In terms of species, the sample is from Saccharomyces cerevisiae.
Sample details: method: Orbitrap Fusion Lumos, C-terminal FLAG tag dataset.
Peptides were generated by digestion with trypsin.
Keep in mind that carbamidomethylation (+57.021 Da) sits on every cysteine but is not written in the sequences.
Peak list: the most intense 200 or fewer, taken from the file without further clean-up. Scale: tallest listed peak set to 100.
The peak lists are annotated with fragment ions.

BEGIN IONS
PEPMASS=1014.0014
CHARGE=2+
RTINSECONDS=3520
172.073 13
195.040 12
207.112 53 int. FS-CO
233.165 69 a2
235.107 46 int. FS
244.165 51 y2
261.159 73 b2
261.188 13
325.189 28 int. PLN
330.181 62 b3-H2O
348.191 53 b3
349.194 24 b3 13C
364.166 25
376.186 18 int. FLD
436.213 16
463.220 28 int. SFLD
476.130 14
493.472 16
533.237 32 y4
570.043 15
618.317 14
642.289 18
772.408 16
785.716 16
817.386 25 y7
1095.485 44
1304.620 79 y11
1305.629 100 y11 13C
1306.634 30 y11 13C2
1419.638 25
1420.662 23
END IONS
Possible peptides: {"LFSFLDPLNYGNICEPK": 0.90}
PTMs: only the fixed ones
Formula: C94H139N21O27S
Calculated monoisotopic mass: 2025.9870 Da
Bond coverage: 6 of 16
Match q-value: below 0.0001
Residues whose order the peaks leave open: L1-F2, F4-D6, P7-Y10, G11-I13, C14-E15, P16-K17